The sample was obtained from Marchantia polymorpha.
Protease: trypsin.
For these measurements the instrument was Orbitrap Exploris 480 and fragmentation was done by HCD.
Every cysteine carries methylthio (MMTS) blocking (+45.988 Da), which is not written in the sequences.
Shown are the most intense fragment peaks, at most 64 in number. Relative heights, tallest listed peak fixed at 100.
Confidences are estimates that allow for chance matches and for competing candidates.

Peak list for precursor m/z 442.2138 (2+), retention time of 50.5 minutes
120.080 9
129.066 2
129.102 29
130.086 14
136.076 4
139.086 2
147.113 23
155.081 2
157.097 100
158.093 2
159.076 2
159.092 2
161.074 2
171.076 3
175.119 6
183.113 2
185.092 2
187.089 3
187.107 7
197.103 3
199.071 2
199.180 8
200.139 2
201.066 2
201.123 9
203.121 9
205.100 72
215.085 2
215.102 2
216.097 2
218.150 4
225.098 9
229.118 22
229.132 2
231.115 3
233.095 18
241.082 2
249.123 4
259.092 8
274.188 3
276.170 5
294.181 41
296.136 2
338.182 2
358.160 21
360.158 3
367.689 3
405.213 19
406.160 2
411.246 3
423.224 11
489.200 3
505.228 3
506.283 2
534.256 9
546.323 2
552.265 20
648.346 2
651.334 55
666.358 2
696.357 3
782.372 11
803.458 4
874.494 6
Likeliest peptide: TMVEEFK (prob. 0.99)
Modified residues: none
Calculated monoisotopic mass: 882.4157 Da
Matched intensity: 67%
Protein: TOG domain-containing protein (AXG93_1440s1130, A0A176W1X6)
Taxon: Marchantia polymorpha
Observed mass: 882.413 Da
Stretches of unproven order: none
Peak assignments: 205.10 a2+, 651.33 y5+, 294.18 y2+, 129.10 y1-H2O+, 147.11 y1+, 229.12 internal VE, 358.16 internal VEE, 552.27 y4+, 405.21 y3-H2O+, 233.10 b2+, 130.09 y1-NH3+, 782.37 y6+, 423.22 y3+, 120.08 F immonium, 534.26 y4-H2O+, 203.12 internal MV-CO, 201.12 internal VE-CO, 259.09 internal EE, 276.17 y2-H2O+, 489.20 internal MVEE, 505.23 internal VEEF, 231.12 internal MV, 360.16 internal MVE, 406.16 internal EEF, 241.08 internal EE-H2O, 215.09 b2-H2O+